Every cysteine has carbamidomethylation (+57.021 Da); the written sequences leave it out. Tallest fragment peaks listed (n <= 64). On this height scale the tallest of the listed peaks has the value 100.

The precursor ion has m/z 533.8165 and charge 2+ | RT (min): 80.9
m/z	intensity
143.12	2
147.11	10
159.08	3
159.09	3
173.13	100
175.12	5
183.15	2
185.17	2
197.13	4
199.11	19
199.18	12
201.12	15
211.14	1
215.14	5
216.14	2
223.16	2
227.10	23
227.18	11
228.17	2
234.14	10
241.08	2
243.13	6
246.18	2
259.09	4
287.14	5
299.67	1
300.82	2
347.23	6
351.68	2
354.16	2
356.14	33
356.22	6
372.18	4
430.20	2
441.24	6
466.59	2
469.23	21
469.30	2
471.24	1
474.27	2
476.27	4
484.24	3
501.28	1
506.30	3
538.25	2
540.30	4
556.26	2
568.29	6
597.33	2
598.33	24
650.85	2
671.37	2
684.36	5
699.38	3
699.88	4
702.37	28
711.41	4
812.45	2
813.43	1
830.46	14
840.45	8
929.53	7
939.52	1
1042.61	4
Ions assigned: 175.12 -> y(1), 199.18 -> a(2), 227.18 -> b(2), 299.67 -> y(5)++, 356.22 -> b(3), 469.30 -> b(4), 501.28 -> y(4), 598.33 -> y(5), 711.41 -> y(6), 840.45 -> y(7)
Candidate: LLEIPPQTR
Confidence: very strong
PTMs: none | Elemental formula: C48H83N13O14 | Monoisotopic mass: 1065.6182 Da | Share of listed intensity explained: 16% | Bonds covered: 5 of 8 | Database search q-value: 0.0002 | Species: Rattus norvegicus | Measured neutral mass: 1065.618 Da | Order taken from the database: P6-T8

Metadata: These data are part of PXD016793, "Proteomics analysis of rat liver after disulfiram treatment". The analysed material came from Rattus norvegicus. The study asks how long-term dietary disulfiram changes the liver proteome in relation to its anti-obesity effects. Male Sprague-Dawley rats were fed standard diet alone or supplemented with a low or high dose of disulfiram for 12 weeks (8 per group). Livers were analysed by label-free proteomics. The sample: strain: Sprague-Dawley; material: liver; treatment: disulfiram; dose: 100 mg/kg body weight; medium: standard diet; time: 12 weeks. Cleavage enzyme: trypsin. The measurements used Q Exactive as the mass spectrometer and HCD for fragmentation.